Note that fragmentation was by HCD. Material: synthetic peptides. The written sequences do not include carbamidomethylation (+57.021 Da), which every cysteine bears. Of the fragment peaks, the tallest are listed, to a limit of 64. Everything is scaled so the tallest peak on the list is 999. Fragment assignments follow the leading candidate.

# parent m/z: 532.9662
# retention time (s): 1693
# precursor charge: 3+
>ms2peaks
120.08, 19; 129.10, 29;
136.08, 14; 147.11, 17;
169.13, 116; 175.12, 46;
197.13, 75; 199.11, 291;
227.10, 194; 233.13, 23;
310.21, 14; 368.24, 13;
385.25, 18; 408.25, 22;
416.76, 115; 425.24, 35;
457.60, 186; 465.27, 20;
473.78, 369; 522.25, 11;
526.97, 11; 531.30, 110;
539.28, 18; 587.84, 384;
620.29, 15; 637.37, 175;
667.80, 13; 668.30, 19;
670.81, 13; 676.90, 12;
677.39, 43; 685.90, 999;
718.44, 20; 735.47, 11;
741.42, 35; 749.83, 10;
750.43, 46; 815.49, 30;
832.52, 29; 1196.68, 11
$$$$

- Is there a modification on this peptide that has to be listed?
  None.

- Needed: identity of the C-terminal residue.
  Arginine (R)

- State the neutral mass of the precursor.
  It is 1595.877 Da, since (m/z − 1.00728) × 3 gives that value.

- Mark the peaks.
  169.13  internal PV-28
175.12  y1
197.13  internal PV
199.11  a2
227.10  b2
310.21  internal PVL
368.24  y6(2+)
385.25  y3
408.25  y7-17(2+)
416.76  y7(2+)
425.24  internal PVLD
457.60  y12(3+)
465.27  y8-17(2+)
473.78  y8(2+)
526.97  precursor-18(3+)
531.30  y9(2+)
539.28  internal PVLDN
587.84  y10(2+)
637.37  y11(2+)
676.90  y12-18(2+)
677.39  y12-17(2+)
685.90  y12(2+)
718.44  y6-17
741.42  y13-18(2+)
815.49  y7-17
832.52  y7

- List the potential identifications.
  1) PEPVLDNPPPRPIR	99%